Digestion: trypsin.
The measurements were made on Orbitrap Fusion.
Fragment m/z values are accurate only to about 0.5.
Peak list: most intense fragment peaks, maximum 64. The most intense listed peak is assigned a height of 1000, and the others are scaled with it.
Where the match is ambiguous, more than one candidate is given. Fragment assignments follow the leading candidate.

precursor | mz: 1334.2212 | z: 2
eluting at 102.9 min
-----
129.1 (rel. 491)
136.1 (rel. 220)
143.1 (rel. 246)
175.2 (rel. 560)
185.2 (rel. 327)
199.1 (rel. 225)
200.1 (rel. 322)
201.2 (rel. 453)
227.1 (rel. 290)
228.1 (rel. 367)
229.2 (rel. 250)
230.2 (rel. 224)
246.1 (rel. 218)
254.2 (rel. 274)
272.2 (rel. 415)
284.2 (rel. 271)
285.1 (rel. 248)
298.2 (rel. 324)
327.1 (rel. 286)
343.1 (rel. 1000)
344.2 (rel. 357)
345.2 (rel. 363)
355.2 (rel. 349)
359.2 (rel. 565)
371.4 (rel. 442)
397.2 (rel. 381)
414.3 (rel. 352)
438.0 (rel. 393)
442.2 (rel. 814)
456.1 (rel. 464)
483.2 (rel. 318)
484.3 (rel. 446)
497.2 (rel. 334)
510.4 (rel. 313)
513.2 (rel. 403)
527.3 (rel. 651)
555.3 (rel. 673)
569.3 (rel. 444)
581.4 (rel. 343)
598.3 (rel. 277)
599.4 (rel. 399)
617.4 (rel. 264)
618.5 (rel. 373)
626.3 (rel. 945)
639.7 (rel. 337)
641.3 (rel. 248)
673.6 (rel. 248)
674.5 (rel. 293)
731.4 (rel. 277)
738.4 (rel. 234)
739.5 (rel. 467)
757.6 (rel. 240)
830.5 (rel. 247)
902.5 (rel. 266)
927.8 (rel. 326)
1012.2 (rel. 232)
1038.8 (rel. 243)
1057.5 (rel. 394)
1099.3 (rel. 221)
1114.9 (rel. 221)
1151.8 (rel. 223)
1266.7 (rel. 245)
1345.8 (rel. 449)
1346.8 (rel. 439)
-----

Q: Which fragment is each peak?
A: y1 +R at 175.2 | y3 +AL at 359.2 | y6 +GSD at 618.5 | y7 +L at 731.4 | y8 +V at 830.5 | y11 +AHL at 1151.8 | y13 +PP at 1345.8 | y13²⁺ at 673.6 | y20²⁺ at 1057.5 | b2 +AA at 143.1 | b3 +E at 272.2 | b4 +A at 343.1 | b5 +V at 442.2 | b6 +L at 555.3 | b7 +A at 626.3 | b8 +I at 739.5 | b3-H2O at 254.2 | a7 at 598.3 | y13 13C at 1346.8

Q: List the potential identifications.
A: AAEAVLAILDEPEPPAHLVLGSDALR [0.99]

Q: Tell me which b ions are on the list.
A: b2, b3, b4, b5, b6, b7 and b8.

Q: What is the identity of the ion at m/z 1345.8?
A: m/z 1345.8 is assigned as y13, that is, the last 13 residues (PPAHLVLGSDALR), charge 1+.

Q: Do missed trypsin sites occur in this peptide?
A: Zero.